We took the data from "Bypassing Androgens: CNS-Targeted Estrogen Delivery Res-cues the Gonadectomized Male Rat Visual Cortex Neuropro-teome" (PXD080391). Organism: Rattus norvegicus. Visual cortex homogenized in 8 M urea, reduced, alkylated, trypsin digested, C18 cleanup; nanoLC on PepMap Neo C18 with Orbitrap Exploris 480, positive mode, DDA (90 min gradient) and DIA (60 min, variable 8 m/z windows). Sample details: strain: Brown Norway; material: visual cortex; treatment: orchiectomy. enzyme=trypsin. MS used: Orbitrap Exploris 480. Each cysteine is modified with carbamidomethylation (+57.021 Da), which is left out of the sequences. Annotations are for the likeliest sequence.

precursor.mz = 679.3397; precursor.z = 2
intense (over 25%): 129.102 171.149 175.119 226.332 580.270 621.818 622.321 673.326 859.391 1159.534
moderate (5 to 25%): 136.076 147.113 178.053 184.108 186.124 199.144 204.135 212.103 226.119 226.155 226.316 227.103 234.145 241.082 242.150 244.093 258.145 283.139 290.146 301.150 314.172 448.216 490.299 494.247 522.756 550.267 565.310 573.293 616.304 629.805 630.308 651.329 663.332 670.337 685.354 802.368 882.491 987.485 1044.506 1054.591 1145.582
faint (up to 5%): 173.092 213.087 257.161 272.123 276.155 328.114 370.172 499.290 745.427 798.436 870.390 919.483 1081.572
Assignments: y1 +R 175.12; y2 +D 290.15; y4 +SA 448.22; y6 +PA 616.30; y7 +G 673.33; y8 +E 802.37; y9 +G 859.39; y10 +K 987.49; y10++ 494.25; y11 +G 1044.51; y11++ 522.76; y12 +N(deam) 1159.53; y12++ 580.27; y13++ +V 629.81; b2 +VV 199.14; b3 +N(deam) 314.17; b5 +GK 499.29; b7 +GE 685.35; a2 171.15; precursor-H2O++ 670.34; int. GK 186.12; int. GPA 226.12; int. GEG 244.09; int. VN(deam)G 272.12; int. N(deam)GK 301.15; y13++ isotope 630.31
Top candidate: VVN(deam)GKGEGPASADR - 99%
Elemental formula: C55H92N18O22 | Calculated monoisotopic mass: 1356.6634 Da | Matched intensity: 51% | Backbone bonds with an ion: 11 of 13 | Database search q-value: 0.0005 | Measured neutral mass: 1356.665 Da | Residues whose order the peaks leave open: P9-A10, S11-A12